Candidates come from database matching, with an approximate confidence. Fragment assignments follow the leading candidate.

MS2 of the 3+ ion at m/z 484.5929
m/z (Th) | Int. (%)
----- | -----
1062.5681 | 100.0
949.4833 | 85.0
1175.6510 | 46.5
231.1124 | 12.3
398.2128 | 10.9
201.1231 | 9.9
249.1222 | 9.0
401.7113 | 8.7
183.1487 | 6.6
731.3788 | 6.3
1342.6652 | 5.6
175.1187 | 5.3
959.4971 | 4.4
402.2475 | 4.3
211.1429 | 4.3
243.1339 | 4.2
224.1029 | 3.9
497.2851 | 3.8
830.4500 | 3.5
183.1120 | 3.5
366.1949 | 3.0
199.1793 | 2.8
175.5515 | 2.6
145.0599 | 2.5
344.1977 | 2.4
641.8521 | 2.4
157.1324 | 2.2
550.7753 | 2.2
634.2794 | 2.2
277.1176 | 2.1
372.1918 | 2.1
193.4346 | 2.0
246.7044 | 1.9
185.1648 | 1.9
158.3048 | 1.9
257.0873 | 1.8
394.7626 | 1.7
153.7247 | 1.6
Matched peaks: y1+ = 175.12, y3+ = 402.25, y6++ = 401.71, y7+ = 949.48, y8+ = 1062.57, y9+ = 1175.65, b2+ = 277.12, b3-H2O+ = 372.19, a2+ = 249.12
Peptide matches:
1. EFILFREDNIR: high
Chemical formula: C66H102N18O19 | Monoisotopic mass: 1450.7569 Da | Precursor mass error: +0.0 ppm | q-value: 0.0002 | Measured neutral mass: 1450.757 Da

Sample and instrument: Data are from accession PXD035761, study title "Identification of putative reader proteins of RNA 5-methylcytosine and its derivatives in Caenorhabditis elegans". The sample material stems from Caenorhabditis elegans. Recorded for this sample: material: whole worm lysate, RNA bait pulldown; time: gravid adult; medium: NGM plates with E. coli HB101. The proteins were cleaved with trypsin. MS instrument: Q Exactive. These are deconvoluted peaks, so an ion of higher charge, the precursor included, can appear at its 1+ m/z.